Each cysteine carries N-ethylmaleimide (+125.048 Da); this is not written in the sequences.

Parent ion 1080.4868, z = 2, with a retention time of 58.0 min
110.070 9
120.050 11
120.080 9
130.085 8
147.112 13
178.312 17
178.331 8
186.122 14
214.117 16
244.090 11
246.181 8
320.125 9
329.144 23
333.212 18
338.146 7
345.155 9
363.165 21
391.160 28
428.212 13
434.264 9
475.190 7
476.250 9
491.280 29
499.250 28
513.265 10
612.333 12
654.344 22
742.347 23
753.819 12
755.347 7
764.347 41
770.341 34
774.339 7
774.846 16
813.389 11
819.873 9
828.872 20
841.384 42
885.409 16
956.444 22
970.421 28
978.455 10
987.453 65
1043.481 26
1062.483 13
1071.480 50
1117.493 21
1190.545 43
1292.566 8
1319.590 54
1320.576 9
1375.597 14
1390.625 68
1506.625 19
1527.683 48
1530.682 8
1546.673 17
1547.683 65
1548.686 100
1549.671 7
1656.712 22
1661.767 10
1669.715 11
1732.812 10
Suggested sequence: ADGFIEHAEFSGNMYGTSVK
Match confidence: 99%
Mods: none
Monoisotopic mass: 2158.9630 Da
Error: -1.8 ppm
Intensity explained: 66%
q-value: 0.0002
Ion assignments: 1390.63: y13 | 987.45: y18²⁺ | 1319.59: y12 | 1071.48: precursor-H2O²⁺ | 1527.68: y14 | 1190.55: y11 | 841.38: b8 | 764.35: y14²⁺ | 770.34: b7 | 491.28: y5 | 391.16: b4 | 970.42: b9 | 1043.48: y10 | 742.35: a7 | 956.44: y9 | 654.34: y6 | 1656.71: y15 | 1117.49: b10 | 363.17: a4 | 828.87: y15²⁺ | 1506.63: b14 | 333.21: y3 | 885.41: y16²⁺ | 1375.60: b13 | 147.11: y1 | 753.82: b14²⁺ | 813.39: a8 | 244.09: b3 | 978.46: y18-H2O²⁺ | 110.07: Imm-H | 120.08: Imm-F | 434.26: y4 | 320.13: DGF internal | 246.18: y2 | 130.09: y1-NH3 | 338.15: EHA internal | 755.35: y14-H2O²⁺
Further peaks fit a co-eluting peptide: NVDVALPSATQNELDEEDAK (2+), giving 214.12: b2 | 329.14: b3 | 428.21: b4 | 499.25: b5 | 612.33: b6 | 1546.67: y14

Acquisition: Species in the dataset: Yarrowia lipolytica and Rhodotorula toruloides. The protease used was trypsin. The method of fragmentation was HCD.